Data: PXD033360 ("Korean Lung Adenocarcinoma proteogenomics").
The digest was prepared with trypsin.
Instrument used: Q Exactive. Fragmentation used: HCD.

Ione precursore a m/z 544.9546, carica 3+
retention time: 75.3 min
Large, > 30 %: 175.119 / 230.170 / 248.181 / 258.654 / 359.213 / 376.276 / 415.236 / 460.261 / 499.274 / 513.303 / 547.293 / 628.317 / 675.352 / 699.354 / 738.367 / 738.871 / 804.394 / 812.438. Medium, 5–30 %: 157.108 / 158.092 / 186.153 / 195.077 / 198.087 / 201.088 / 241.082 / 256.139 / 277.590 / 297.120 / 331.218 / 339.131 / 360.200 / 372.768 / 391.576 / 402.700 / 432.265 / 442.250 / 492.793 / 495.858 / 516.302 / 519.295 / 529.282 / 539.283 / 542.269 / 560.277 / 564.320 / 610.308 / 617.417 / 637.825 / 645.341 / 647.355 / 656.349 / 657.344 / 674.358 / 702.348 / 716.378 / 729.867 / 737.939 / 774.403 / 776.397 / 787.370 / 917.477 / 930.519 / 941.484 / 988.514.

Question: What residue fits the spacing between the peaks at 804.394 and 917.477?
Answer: The spacing of 113.083 matches leucine or isoleucine (L/I), whose residue mass is 113.084.

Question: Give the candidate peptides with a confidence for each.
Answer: (tmt)-ETSQELAEGQRR
Posterior probability: 99%

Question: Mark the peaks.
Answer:
| m/z | ion |
|---|---|
| 157.108 | y1-H2O |
| 158.092 | y1-NH3 |
| 175.119 | y1 |
| 201.088 | internal-AE |
| 230.170 | cleaved tag |
| 258.654 | y4++ |
| 331.218 | y2 |
| 359.213 | b1 |
| 415.236 | y7++ |
| 432.265 | a2 |
| 442.250 | b2-H2O |
| 460.261 | b2 |
| 499.274 | y4-NH3 |
| 516.302 | y4 |
| 519.295 | a3 |
| 529.282 | b3-H2O |
| 539.283 | parent-NH3+++ |
| 547.293 | b3 |
| 628.317 | y5-NH3 |
| 637.825 | y11++ |
| 645.341 | y5 |
| 647.355 | a4 |
| 657.344 | b4-H2O |
| 675.352 | b4 |
| 699.354 | y6-NH3 |
| 716.378 | y6 |
| 729.867 | b11++ |
| 776.397 | a5 |
| 787.370 | b5-NH3 |
| 804.394 | b5 |
| 812.438 | y7-NH3 |
| 917.477 | b6 |
| 941.484 | y8-NH3 |
| 988.514 | b7 |

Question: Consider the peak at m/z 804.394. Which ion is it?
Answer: m/z 804.394 = b5; the first 5 residues (ETSQE), charge 1+.

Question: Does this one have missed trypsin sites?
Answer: Total missed: 1 (after R11).

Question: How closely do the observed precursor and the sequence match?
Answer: Theoretical m/z = 544.9549, thus error = -0.6 ppm.